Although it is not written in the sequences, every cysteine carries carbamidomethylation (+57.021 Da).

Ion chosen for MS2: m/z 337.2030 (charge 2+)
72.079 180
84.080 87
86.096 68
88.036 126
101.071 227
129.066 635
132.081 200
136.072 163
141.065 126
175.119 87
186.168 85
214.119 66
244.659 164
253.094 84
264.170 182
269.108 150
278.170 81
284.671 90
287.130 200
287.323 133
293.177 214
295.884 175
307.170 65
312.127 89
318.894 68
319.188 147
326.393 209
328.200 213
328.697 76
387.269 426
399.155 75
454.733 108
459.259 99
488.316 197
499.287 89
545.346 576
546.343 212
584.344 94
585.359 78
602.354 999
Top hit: AGGTVLR, 0.95
Monoisotopic mass: 672.3919 Da
Explained intensity: 62%
Backbone bonds with an ion: 5 of 6
Neutral mass: 672.391 Da
Interpreted peaks: imm(V) at 72.08 | imm(L/I) at 86.10 | a(2) at 101.07 | b(2) at 129.07 | y(1) at 175.12 | y(4)²⁺ at 244.66 | y(5)-H2O²⁺ at 264.17 | b(4) at 287.13 | y(6)-NH3²⁺ at 293.18 | parent-H2O²⁺ at 328.20 | y(3) at 387.27 | y(4) at 488.32 | b(6) at 499.29 | y(5) at 545.35 | y(6)-H2O at 584.34 | y(6) at 602.35

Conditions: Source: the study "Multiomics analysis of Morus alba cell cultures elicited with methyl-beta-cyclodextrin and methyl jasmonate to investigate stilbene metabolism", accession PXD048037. The origin of the sample is Morus alba. Experimental condition: material: suspension culture cells; extract: total protein, phenol extraction, tryptic digest; time: 48 h. The protease used was trypsin. Instrument: 6550 iFunnel Q-TOF LC/MS, CID.